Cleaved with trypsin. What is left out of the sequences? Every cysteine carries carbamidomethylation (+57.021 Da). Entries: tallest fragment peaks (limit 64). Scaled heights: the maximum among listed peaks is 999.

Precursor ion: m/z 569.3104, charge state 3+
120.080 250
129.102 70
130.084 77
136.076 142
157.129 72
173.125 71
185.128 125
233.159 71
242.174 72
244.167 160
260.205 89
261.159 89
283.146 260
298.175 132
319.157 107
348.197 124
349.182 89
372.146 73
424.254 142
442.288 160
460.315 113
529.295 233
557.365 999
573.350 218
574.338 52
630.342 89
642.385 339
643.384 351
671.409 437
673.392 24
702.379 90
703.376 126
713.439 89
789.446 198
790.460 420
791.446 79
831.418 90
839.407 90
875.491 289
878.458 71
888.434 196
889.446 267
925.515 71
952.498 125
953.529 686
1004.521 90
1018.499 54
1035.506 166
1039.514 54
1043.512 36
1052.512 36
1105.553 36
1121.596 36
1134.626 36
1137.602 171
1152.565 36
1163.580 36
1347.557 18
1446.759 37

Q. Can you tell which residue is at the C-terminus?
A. Residue: lysine (K).

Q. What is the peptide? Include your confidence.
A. KVTLMEEGFNPTVIK, 99%

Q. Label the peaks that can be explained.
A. {"F immonium": 120.080, "y1-H2O+": 129.102, "y1-NH3+": 130.084, "int PTV": 298.175, "y4+": 460.315, "y5+": 557.365, "b5+": 573.350, "y6+": 671.409, "b6+": 702.379, "b7+": 831.418, "y8+": 875.491, "b8+": 888.434, "y9+": 1004.521, "b9-NH3+": 1018.499, "b9+": 1035.506}

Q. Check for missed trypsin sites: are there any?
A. 1 found, after K1.

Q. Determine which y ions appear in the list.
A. y4, y5, y6, y8 and y9.